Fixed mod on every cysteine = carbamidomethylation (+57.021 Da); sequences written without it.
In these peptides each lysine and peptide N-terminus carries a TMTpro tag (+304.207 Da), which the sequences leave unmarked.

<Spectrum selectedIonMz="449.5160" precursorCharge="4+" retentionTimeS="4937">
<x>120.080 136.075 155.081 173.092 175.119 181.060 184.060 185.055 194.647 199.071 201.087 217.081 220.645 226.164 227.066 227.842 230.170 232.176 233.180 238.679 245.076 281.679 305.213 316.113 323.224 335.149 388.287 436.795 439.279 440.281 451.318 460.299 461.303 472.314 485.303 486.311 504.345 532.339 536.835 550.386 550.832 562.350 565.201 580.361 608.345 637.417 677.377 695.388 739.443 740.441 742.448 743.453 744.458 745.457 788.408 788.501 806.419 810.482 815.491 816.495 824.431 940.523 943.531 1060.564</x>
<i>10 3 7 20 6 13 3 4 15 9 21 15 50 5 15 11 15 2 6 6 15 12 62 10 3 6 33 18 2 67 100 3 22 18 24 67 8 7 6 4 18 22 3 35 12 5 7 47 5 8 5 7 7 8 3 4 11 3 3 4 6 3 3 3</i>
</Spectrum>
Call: YKAEDEK (0.98)
Modified residues: only the fixed ones
Calculated monoisotopic mass: 1794.0345 Da
Backbone bonds with an ion: 4 of 6
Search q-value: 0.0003
From protein: Heat shock cognate 71 kDa protein (HSPA8, P11142)
Species: Homo sapiens
Annotation:
- 136.075: Imm-Y
- 173.092: int(AE-CO)
- 201.087: int(AE)
- 217.081: int(ED-CO)
- 226.164: y1++
- 227.066: int(ED-H2O)
- 245.076: int(ED)
- 281.679: y2-H2O++
- 305.213: tag ion
- 316.113: int(AED)
- 440.281: a1
- 451.318: y1
- 486.311: b3++
- 504.345: int(KA)
- 550.832: b4++
- 562.350: y2-H2O
- 580.361: y2
- 608.345: b5++
- 677.377: y3-H2O
- 695.388: y3
- 806.419: y4-H2O
- 824.431: y4

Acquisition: The sample material stems from Homo sapiens. Digestion enzyme: trypsin. Precursors were fragmented using HCD.